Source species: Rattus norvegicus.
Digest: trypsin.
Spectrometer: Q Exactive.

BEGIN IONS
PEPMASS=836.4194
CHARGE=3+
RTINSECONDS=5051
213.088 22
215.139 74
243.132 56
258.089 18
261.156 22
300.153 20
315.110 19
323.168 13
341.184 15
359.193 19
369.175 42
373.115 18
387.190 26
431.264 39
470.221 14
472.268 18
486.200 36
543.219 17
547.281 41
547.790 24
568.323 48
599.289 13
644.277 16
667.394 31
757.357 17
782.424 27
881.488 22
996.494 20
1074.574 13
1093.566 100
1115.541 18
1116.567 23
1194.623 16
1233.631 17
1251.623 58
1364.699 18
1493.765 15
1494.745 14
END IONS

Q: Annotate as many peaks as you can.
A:
m/z 261.156: y3 +GGK
m/z 431.264: y5 +GL
m/z 568.323: y6 +H
m/z 667.394: y7 +V
m/z 782.424: y8 +D
m/z 881.488: y9 +V
m/z 996.494: y10 +D
m/z 1093.566: y11 +P
m/z 547.281: y11²⁺
m/z 1194.623: y12 +T
m/z 1251.623: y13 +G
m/z 1364.699: y14 +I
m/z 1493.765: y15 +E
m/z 243.132: b2 +IE
m/z 300.153: b3 +G
m/z 387.190: b4 +S
m/z 1233.631: y13-H2O
m/z 369.175: b4-H2O
m/z 215.139: a2
m/z 359.193: a4
m/z 213.088: int(PD)
m/z 486.200: int(PC[+57.0215]VE)
m/z 599.289: int(PC[+57.0215]VEI)

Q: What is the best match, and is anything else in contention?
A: IEGSITGPC[+57.0215]VEIGTPDVDVHGLGGK, probability 99%

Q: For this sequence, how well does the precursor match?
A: From the calculated m/z, 836.4197, an error of -0.4 ppm follows.

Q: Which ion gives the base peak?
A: The peak at m/z 1093.566 is y11: the last 11 residues (PDVDVHGLGGK), charge 1+.